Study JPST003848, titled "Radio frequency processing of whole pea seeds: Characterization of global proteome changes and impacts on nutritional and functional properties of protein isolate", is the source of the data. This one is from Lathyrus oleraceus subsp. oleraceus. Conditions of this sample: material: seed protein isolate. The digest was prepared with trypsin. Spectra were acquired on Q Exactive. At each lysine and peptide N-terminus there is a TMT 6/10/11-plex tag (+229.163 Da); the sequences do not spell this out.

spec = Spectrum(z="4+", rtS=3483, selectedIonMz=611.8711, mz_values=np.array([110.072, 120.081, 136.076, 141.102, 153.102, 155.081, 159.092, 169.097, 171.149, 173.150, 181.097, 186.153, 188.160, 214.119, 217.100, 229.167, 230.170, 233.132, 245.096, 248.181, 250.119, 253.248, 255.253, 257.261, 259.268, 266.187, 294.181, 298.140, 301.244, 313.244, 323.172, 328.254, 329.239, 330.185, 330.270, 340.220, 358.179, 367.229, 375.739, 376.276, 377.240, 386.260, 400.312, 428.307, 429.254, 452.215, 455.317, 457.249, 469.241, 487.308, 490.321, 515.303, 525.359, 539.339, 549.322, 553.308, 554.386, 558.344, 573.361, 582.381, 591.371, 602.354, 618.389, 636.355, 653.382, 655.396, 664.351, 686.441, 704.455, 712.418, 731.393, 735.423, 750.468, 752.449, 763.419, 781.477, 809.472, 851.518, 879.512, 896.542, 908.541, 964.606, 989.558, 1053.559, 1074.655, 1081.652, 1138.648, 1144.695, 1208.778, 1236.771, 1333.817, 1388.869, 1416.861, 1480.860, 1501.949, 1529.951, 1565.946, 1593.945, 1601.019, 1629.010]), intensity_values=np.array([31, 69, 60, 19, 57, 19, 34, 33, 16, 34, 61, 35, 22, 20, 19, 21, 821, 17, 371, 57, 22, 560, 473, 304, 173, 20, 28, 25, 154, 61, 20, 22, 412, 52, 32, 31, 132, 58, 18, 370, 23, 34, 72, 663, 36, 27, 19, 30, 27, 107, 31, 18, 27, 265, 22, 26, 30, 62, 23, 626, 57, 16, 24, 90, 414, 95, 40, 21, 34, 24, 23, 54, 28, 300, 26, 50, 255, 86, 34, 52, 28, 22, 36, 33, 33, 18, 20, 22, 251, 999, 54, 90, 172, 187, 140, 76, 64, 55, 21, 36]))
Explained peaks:
136.076,imm. Y
141.102,int PA-CO
155.081,int PG
169.097,int PA
214.119,int VN
217.100,int PM[Oxidation]-CO
230.170,intact tag
245.096,int PM[Oxidation]
298.140,int PAE
301.244,a1
323.172,int PGPA
329.239,b1
358.179,int PM[Oxidation]I
376.276,y1
400.312,a2
428.307,b2
452.215,int PGPAE
455.317,int KP
457.249,int PM[Oxidation]IV
487.308,int EK
525.359,b3
539.339,y2
554.386,a4
558.344,int AEK
582.381,b4
602.354,int KPM[Oxidation]
636.355,y3-NH3
653.382,y3
655.396,int PAEK
731.393,int EKPM[Oxidation]
735.423,y4-NH3
750.468,b6
752.449,y4
809.472,int PGPAEK
851.518,y5
879.512,b7
896.542,b13++
964.606,y6
1144.695,y8-CH4SO
1208.778,a8
1236.771,b8
1333.817,b9
1416.861,b10-CH4SO
1480.860,b10
1501.949,y9-CH4SO
1529.951,b11-CH4SO
1565.946,y9
1593.945,b11
1629.010,b12-CH4SO
Match: VVPGPAEKPM[Oxidation]IVVNYK
Estimated probability: 99%
PTMs: oxidation on M10; Calculated mass: 2443.4481 Da; Bonds covered: 14 of 15; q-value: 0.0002; Organism: Pisum sativum; Stretches of unproven order: P5-A6